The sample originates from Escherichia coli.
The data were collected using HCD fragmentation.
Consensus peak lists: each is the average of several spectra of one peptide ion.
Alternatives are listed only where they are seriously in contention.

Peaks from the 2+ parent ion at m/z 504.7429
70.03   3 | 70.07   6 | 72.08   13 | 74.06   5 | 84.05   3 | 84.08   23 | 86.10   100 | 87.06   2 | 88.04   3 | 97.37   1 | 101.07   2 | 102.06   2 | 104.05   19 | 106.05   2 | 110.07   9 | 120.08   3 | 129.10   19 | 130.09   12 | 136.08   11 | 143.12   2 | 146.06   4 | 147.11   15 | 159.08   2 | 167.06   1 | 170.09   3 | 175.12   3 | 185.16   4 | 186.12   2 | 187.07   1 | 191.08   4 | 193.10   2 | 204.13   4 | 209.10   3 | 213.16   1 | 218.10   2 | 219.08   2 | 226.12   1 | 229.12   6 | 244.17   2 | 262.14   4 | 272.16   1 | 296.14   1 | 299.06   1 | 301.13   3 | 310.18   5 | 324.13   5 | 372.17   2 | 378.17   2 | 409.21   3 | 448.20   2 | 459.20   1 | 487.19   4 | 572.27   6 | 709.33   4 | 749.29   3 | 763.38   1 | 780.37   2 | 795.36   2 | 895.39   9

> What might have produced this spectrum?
{"IN[Deamidated]AHYFDK": "firm"}

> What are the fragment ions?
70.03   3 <n/a> | 70.07   6 <n/a> | 72.08   13 <n/a> | 74.06   5 <n/a> | 84.05   3 <n/a> | 84.08   23 <immonium K-NH3> | 86.10   100 <immonium L/I> | 87.06   2 <n/a> | 88.04   3 <immonium D> | 97.37   1 <n/a> | 101.07   2 <n/a> | 102.06   2 <n/a> | 104.05   19 <n/a> | 106.05   2 <n/a> | 110.07   9 <immonium H> | 120.08   3 <immonium F> | 129.10   19 <y1-H2O> | 130.09   12 <y1-NH3> | 136.08   11 <immonium Y> | 143.12   2 <n/a> | 146.06   4 <n/a> | 147.11   15 <y1> | 159.08   2 <internal N[Deamidated]A-CO> | 167.06   1 <n/a> | 170.09   3 <n/a> | 175.12   3 <n/a> | 185.16   4 <n/a> | 186.12   2 <n/a> | 187.07   1 <internal N[Deamidated]A> | 191.08   4 <n/a> | 193.10   2 <n/a> | 204.13   4 <n/a> | 209.10   3 <internal AH> | 213.16   1 <n/a> | 218.10   2 <n/a> | 219.08   2 <n/a> | 226.12   1 <n/a> | 229.12   6 <b2> | 244.17   2 <n/a> | 262.14   4 <y2> | 272.16   1 <a3> | 296.14   1 <n/a> | 299.06   1 <n/a> | 301.13   3 <internal HY> | 310.18   5 <n/a> | 324.13   5 <internal N[Deamidated]AH> | 372.17   2 <internal AHY> | 378.17   2 <n/a> | 409.21   3 <y3> | 448.20   2 <y7^2> | 459.20   1 <n/a> | 487.19   4 <internal N[Deamidated]AHY> | 572.27   6 <y4> | 709.33   4 <y5> | 749.29   3 <n/a> | 763.38   1 <n/a> | 780.37   2 <y6> | 795.36   2 <n/a> | 895.39   9 <y7>

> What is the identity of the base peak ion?
The ion observed at m/z 86.10 is immonium L/I. It represents the immonium ion of leucine or isoleucine.

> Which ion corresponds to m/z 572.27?
Assignment for m/z 572.27: y4, i.e. the last 4 residues (YFDK), charge 1+.